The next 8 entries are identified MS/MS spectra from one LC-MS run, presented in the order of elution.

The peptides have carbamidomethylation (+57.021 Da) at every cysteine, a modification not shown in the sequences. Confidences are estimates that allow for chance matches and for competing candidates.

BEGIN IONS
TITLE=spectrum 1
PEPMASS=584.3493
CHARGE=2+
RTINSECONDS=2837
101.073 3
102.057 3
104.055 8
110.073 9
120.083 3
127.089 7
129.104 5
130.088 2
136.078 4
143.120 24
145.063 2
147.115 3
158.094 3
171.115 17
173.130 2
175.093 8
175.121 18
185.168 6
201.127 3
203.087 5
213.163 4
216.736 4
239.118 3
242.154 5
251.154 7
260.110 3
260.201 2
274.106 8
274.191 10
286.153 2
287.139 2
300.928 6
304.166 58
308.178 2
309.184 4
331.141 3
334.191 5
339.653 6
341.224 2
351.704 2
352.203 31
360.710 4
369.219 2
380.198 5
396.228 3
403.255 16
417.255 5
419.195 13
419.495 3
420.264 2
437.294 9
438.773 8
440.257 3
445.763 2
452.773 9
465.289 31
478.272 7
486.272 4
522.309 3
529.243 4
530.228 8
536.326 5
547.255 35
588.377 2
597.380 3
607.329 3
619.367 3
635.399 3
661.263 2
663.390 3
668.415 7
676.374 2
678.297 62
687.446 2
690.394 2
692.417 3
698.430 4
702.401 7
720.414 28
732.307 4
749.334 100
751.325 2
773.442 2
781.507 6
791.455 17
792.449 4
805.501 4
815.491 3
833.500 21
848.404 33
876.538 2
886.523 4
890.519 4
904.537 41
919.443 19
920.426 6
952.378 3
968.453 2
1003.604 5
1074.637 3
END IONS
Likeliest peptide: SGELLASIHIK
Est. probability: 0.90
Other candidates: none found
Formula: C52H90N14O16; Protein: Methionine aminopeptidase (mapA, A0A2X0QEF2); Residues: 19-29; Protein's organism: Brochothrix thermosphacta
Peak identities:
102.057: immonium E
110.073: immonium H
129.104: y1-H2O
130.088: y1-NH3
145.063: b2
147.115: y1
260.201: y2
274.106: b3
597.380: y5
668.415: y6
781.507: y7

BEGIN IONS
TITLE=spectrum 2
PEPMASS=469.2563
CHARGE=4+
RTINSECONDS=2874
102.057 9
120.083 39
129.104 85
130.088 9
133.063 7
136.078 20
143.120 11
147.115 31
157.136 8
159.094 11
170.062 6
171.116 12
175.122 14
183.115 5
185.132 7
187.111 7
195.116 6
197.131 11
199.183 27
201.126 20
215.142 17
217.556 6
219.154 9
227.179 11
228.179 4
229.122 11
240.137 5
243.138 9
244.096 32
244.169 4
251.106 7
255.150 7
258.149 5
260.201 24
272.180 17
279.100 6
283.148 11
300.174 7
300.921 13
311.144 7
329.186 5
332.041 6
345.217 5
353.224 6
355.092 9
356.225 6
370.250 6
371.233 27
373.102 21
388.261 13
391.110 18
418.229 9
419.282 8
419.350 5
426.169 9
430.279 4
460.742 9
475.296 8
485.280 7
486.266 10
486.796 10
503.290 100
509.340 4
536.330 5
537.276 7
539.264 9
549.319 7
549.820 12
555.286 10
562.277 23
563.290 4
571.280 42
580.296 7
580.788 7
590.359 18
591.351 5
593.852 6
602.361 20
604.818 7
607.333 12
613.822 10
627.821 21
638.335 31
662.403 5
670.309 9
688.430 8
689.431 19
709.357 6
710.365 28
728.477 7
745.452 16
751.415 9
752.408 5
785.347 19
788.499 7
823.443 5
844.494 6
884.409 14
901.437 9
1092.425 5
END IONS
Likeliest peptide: ELKDSDDVKEIVDQIK
Est. probability: 0.99
Other candidates: none found
Formula: C80H136N20O31; Protein: DNA topoisomerase 1 (topA, A0A1D2KVS2); Residues: 217-232; Protein's organism: Brochothrix thermosphacta
Peak identities:
102.057: a1
129.104: y1-H2O
130.088: y1-NH3
147.115: y1
215.142: a2
243.138: b2
260.201: y2
353.224: b3-H2O
370.250: y3-H2O
371.233: b3
388.261: y3
485.280: y4-H2O
486.266: b4
486.796: y8++
503.290: y4
536.330: y9++
555.286: b5-H2O
571.280: b10-H2O++
593.852: y10++
602.361: y5
627.821: b11-H2O++
670.309: b6-H2O
785.347: b7-H2O
844.494: y7
884.409: b8-H2O

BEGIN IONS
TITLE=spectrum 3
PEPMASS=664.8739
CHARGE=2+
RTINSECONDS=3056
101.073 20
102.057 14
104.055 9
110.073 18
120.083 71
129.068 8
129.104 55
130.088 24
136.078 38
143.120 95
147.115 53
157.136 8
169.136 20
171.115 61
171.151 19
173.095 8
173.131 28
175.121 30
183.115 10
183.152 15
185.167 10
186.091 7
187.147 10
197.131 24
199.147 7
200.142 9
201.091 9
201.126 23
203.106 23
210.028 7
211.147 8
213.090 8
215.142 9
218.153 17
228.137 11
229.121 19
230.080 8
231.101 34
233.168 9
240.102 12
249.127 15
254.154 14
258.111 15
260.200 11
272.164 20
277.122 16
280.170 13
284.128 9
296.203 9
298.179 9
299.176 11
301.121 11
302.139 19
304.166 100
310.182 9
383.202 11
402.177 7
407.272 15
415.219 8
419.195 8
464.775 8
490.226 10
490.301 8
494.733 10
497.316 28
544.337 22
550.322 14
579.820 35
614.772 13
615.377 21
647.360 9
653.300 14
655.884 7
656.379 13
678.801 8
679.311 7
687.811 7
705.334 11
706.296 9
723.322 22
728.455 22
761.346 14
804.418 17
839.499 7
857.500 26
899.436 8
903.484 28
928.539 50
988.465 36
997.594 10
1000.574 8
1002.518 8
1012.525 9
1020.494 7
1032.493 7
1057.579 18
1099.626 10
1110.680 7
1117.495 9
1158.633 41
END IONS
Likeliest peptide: AVTEAELAHFLK
Est. probability: 0.99
Other candidates: none found
Formula: C61H97N15O18; Protein: 2-succinylbenzoate--CoA ligase (menE, A0A291KHQ6); Residues: 433-444; Protein's organism: Brochothrix thermosphacta
Peak identities:
102.057: immonium E
110.073: immonium H
120.083: immonium F
129.104: y1-H2O
130.088: y1-NH3
143.120: a2
147.115: y1
171.115: b2
254.154: b3-H2O
260.200: y2
272.164: b3
284.128: int(TEA-H2O)
302.139: int(TEA)
383.202: b4-H2O
407.272: y3
464.775: y8++
544.337: y4
579.820: y10++
728.455: y6
857.500: y7
928.539: y8
1057.579: y9
1158.633: y10

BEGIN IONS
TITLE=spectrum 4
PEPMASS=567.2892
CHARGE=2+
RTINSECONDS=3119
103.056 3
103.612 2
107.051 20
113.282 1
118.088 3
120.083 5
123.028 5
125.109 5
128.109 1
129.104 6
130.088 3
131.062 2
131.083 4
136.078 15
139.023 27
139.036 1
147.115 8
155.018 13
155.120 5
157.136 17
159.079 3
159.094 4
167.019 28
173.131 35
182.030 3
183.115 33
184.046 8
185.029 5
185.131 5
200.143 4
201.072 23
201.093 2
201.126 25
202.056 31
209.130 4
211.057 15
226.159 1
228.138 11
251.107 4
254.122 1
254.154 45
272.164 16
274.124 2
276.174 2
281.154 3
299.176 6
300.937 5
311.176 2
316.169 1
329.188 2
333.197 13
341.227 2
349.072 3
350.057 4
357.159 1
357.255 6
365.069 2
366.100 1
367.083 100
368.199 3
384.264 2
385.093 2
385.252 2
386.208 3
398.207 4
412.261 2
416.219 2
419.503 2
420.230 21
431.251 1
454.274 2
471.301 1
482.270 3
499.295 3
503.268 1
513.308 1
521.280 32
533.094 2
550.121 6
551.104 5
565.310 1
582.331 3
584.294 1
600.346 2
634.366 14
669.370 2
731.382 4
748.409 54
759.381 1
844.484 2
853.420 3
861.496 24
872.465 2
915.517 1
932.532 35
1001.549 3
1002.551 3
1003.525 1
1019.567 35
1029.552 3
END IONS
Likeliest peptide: FKESFVDYV
Est. probability: 0.85
Other candidates: anything else (confidence 0.15)
Formula: C55H76N10O16
Peak identities:
118.088: y1
120.083: immonium F
136.078: immonium Y
276.174: b2
281.154: y2
853.420: b7

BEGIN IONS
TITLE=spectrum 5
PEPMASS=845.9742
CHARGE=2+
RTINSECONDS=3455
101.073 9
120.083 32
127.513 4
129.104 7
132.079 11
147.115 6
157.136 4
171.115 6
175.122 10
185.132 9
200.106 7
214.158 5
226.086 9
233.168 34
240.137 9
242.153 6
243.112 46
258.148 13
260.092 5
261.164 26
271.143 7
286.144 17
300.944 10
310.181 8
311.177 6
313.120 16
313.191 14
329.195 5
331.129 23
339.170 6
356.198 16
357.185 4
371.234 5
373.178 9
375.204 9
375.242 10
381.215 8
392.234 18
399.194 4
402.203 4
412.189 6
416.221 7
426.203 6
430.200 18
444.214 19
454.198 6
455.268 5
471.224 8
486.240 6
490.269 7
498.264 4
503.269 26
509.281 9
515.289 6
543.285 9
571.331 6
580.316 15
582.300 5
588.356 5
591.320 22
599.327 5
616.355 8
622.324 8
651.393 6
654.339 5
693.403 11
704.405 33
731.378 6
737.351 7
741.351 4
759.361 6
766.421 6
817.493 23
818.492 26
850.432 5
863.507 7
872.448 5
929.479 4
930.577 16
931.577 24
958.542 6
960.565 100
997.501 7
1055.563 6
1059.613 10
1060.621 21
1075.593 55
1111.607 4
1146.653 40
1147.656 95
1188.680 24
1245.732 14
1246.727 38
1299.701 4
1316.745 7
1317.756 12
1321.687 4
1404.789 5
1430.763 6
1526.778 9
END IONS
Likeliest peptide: FLNQIDPGLLAQAYK
Est. probability: 0.99
Other candidates: none found
Formula: C79H123N19O22; Protein: Lipoprotein (metQ, A0A1D2LEG8); Residues: 178-192; Protein's organism: Brochothrix thermosphacta
Peak identities:
101.073: immonium Q
120.083: immonium F
129.104: y1-H2O
147.115: y1
233.168: a2
261.164: b2
271.143: int(AQA)
310.181: y2
313.191: int(LAQ)
356.198: int(LNQ)
357.185: int(QID)
375.204: b3
381.215: y3
471.224: int(NQID)
486.240: b4-NH3
503.269: b4
509.281: y4
580.316: y5
588.356: a5
599.327: b5-NH3
616.355: b5
693.403: y6
731.378: b6
863.507: y8
960.565: y9
1075.593: y10
1188.680: y11
1299.701: y12-NH3
1316.745: y12
1430.763: y13
Likely also present: IGDSAVSELILTDTVR, charge 2, m/z 844.97; its peaks: b2 171.115, y1 175.122, b3 286.144, b4 373.178, y3 375.242, b5 444.214, y4 490.269, b6 543.285, y5 591.320, y6 704.405, b8 759.361, y7 817.493, b9 872.448, y8 930.577, y9 1059.613, y10 1146.653

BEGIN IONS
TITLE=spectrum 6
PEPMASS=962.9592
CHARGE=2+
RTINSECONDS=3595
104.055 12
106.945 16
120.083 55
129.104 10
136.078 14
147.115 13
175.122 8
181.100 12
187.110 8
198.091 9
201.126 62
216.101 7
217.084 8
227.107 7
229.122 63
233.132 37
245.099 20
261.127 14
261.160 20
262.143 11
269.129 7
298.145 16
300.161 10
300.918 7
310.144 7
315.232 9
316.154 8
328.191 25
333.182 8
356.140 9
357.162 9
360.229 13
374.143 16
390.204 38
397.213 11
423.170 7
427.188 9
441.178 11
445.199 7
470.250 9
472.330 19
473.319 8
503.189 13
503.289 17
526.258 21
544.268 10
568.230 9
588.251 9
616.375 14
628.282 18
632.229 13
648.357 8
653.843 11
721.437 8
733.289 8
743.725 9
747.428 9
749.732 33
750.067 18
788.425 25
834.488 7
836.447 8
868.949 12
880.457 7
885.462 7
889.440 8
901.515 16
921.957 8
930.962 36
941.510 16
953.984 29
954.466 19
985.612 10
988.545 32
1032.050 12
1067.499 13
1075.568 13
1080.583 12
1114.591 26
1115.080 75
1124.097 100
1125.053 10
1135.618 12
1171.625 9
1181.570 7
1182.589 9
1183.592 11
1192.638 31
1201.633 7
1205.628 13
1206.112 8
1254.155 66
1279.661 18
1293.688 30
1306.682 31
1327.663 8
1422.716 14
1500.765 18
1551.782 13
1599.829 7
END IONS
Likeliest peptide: M[Oxidation]PEEETGFSLGDLLGADK
Est. probability: 0.99
Other candidates: none found
Formula: C82H129N19O32S; Protein: 30S ribosomal protein S1 (rpfA, A0A1D2LUN4); Residues: 368-385; Protein's organism: Brochothrix thermosphacta
Peak identities:
104.055: immonium M
120.083: immonium F
129.104: y1-H2O
147.115: y1
181.100: b2-CH4SO
245.099: b2
262.143: y2
310.144: b3-CH4SO
316.154: y3-NH3
333.182: y3
374.143: b3
390.204: y4
503.189: b4
503.289: y5
568.230: b5-CH4SO
616.375: y6
632.229: b5
788.425: y8
889.440: y17++
901.515: y9
930.962: parent-CH4SO++
988.545: y10
1135.618: y11
1192.638: y12
1293.688: y13
1551.782: y15

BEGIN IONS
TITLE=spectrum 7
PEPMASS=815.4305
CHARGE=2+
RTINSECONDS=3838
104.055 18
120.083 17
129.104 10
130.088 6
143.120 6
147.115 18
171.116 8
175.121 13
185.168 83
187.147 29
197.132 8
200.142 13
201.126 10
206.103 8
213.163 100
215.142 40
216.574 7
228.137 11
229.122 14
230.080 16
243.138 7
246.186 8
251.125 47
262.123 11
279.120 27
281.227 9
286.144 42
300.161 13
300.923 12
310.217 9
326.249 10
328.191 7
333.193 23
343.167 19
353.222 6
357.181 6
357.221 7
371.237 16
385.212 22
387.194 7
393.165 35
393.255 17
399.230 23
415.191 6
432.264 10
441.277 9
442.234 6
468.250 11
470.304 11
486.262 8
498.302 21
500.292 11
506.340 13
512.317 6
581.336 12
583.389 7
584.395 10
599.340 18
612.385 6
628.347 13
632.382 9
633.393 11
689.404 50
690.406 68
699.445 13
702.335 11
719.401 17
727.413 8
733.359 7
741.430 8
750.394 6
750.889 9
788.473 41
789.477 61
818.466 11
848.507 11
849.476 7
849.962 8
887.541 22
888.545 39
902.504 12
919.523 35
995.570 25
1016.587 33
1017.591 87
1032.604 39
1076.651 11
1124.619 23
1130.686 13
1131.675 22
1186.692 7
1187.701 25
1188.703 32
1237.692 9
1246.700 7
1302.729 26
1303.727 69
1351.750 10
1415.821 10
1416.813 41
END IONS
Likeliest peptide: MFNLEFNEVIFVK
Est. probability: 0.90
Other candidates: none found
Formula: C78H116N16O20S; Protein: Ethanolamine ammonia-lyase small subunit (eutC, A0A1D2LYJ2); Residues: 193-205; Protein's organism: Brochothrix thermosphacta
Peak identities:
104.055: immonium M
120.083: immonium F
129.104: y1-H2O
130.088: y1-NH3
147.115: y1
246.186: y2
251.125: a2
279.120: b2
393.165: b3
393.255: y3
506.340: y4
848.507: y7
995.570: y8
1124.619: y9
1237.692: y10
1351.750: y11
Likely also present: LVLDGIEVVGSLVGTR, charge 2, m/z 813.99; its peaks: y1 175.121, b2 213.163, b3 326.249, y3 333.193, y4 432.264, b4 441.277, b5 498.302, y6 632.382, y7 689.404, y8 788.473, y9 887.541, y10 1016.587, y12 1186.692

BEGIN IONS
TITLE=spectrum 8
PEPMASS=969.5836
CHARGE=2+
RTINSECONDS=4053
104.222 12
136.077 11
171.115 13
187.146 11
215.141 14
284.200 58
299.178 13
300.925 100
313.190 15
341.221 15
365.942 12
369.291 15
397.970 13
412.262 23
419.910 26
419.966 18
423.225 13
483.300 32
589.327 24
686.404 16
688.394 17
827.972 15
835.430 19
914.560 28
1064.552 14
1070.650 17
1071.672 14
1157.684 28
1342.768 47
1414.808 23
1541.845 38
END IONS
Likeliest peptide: IGIIGAAGQSGVLLVEEALK
Est. probability: 0.90
Other candidates: none found
Formula: C87H152N22O27; Protein: NADH-flavin reductase (BTBSAS_80018, A0A1D2KRD8); Residues: 3-22; Protein's organism: Brochothrix thermosphacta
Peak identities:
171.115: b2
284.200: b3
313.190: int(IGAA)
341.221: int(GIIG)
589.327: y5
688.394: y6
827.972: y17++
914.560: y8
1070.650: y10
1157.684: y11
1342.768: y13
1541.845: y16

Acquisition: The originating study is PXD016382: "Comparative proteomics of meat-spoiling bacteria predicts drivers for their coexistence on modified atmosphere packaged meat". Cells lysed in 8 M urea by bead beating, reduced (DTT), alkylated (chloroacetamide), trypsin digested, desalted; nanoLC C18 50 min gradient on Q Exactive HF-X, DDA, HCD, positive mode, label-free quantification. Sample conditions: material: bacterial cells; medium: meat simulation medium; time: exponential growth phase. Proteolysis: trypsin. Measured on Q Exactive HF-X (HCD).